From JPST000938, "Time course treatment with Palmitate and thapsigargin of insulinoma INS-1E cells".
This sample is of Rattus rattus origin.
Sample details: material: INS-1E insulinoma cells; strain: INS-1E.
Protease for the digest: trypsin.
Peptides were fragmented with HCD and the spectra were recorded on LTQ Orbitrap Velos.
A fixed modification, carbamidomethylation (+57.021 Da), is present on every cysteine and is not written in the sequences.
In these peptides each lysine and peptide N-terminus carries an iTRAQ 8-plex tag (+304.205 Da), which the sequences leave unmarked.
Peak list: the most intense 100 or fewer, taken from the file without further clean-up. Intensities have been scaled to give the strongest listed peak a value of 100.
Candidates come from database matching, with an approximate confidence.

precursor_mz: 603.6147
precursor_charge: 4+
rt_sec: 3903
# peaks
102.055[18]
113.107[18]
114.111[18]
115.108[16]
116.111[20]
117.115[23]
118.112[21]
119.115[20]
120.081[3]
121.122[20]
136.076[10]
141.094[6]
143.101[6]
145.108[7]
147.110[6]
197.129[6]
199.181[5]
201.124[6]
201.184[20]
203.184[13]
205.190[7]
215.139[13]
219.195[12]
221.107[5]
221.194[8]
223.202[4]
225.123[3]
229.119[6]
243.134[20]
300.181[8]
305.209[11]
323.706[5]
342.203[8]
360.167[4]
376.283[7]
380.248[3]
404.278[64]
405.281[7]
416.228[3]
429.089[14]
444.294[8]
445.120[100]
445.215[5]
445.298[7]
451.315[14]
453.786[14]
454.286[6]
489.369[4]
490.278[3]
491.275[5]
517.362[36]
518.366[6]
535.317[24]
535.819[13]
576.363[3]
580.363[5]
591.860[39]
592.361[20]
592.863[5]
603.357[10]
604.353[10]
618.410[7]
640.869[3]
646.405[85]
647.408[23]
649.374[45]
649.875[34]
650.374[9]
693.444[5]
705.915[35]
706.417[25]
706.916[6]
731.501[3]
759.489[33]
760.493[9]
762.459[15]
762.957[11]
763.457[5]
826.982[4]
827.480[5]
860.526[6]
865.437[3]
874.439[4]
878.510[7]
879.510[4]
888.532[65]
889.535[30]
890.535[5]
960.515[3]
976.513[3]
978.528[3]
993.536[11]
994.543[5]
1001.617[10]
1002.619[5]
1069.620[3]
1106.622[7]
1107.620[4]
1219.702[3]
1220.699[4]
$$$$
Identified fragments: b3 646.405, b5 888.532, b1 404.278, y8^2 649.374, y7^2 591.860, b2 517.362, y9^2 705.915, y8^2+i 649.875, b4 759.489, b5+i 889.535, y9^2+i 706.417, y6^2 535.317, b3+i 647.408, reporter 117.115, reporter 118.112, reporter 119.115, int. LE 243.134, y7^2+i 592.361, reporter 121.122, reporter 116.111, reporter 113.107, reporter 114.111, E immonium 102.055, reporter 115.108, y10^2 762.459, y5^2 453.786, y1 451.315, int. LE-CO 215.139, y6^2+i 535.819, y10^2+i 762.957, tag ion 305.209, Y immonium 136.076, b6 1001.617, b4+i 760.493, y8^2+2i 650.374, int. ILD 342.203, b1+i 405.281, a1 376.283, a3 618.410, b2+i 518.366, int. LD 229.119, y9^2+2i 706.916, a5 860.526, y5^2+i 454.286, int. LD-CO 201.124, y11^2+i 827.480, y7^2+2i 592.863, y3 693.444, y10^2+2i 763.457, y2 580.363, b6+i 1002.619, b5+2i 890.535, y11^2 826.982, a2 489.369, int. LYGR 490.278, int. LE-H2O 225.123, y6 1069.620, a4 731.501
Ranked matches:
1) VLELEILDLYGRLEK (almost certain)
PTMs: only the fixed ones
Molecular formula: C97[13C]14H187N25[15N]2O31
Precursor error: +0.0 ppm
Explained intensity: 74%
Protein: Hamartin (Tsc1, Q9Z136)
Neutral mass: 2410.430 Da
Order not shown by the fragments: G11-R12